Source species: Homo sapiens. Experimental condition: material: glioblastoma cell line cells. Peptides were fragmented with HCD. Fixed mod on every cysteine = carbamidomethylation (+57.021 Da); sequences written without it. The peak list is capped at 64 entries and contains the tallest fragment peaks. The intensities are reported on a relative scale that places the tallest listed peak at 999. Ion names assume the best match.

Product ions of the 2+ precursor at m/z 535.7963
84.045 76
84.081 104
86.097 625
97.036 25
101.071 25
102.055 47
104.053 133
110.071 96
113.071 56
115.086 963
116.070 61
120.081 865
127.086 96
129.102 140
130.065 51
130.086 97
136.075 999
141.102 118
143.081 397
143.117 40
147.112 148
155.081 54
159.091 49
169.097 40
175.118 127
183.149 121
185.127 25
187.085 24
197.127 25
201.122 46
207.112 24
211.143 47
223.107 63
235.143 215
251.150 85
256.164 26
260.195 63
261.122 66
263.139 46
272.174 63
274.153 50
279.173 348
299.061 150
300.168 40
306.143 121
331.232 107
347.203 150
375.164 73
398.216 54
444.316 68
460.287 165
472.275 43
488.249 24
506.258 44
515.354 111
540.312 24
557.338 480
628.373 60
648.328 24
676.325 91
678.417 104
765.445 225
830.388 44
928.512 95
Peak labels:
* 136.075 = imm. Y
* 115.086 = a1
* 86.097 = imm. L/I
* 143.081 = b1
* 765.445 = y7
* 147.112 = y1
* 129.102 = y1-H2O
* 306.143 = b2
* 515.354 = y5
* 331.232 = y3
* 84.081 = imm. K-NH3
* 678.417 = y6
* 130.086 = y1-NH3
* 928.512 = y8
* 375.164 = b3-H2O
* 444.316 = y4
* 260.195 = y2
* 256.164 = internal ALA
* 185.127 = internal AL
Candidate sequences:
  [+43.0058]-VYSYALALK (near certain)
Formula: C51H79N11O14; Share of listed intensity explained: 50%; Precursor neutral mass: 1069.578 Da